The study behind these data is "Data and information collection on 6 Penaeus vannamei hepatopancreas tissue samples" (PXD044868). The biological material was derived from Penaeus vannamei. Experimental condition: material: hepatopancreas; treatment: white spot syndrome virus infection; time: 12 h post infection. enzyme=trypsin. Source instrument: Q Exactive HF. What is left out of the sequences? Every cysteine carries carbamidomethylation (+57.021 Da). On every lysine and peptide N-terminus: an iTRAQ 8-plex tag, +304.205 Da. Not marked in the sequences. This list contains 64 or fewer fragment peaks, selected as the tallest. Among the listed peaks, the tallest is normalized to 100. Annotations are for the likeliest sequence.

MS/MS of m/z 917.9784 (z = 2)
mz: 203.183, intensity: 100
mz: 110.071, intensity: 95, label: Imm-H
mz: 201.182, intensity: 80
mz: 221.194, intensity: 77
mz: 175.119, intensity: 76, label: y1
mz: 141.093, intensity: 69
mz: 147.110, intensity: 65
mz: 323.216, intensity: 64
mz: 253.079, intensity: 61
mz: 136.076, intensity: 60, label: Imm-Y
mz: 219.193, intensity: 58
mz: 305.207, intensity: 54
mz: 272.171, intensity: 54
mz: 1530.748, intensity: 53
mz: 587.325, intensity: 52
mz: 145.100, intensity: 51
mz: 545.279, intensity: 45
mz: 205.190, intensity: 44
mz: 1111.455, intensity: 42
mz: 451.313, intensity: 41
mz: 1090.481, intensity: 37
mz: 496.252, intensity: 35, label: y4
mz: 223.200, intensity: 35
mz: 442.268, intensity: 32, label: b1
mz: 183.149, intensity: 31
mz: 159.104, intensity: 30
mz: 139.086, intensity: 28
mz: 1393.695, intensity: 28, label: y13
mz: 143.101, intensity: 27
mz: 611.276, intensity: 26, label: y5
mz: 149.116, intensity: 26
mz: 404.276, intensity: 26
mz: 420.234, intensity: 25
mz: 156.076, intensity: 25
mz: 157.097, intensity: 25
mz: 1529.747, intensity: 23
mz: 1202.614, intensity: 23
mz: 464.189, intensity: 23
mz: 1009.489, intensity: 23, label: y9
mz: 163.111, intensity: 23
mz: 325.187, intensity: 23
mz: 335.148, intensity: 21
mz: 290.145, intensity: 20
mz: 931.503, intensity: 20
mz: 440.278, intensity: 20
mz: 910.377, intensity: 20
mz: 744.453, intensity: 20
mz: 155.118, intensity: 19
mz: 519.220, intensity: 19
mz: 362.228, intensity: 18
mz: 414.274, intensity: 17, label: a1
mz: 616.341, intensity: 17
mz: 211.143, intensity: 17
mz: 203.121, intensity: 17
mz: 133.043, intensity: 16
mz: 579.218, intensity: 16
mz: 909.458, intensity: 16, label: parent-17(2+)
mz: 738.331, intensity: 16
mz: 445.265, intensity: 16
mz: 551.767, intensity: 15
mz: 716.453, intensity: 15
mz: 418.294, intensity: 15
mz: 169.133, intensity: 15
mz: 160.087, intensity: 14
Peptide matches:
1) HGIVDIIGDDTYGR | fairly confident
Modifications: only the fixed ones | Precursor mass error: -5.7 ppm | Explained intensity: 18% | Backbone bonds with an ion: 5 of 13 | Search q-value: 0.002 | Protein's organism: Penaeus vannamei | Stretches of unproven order: G2-D5, I6-D9, T11-G13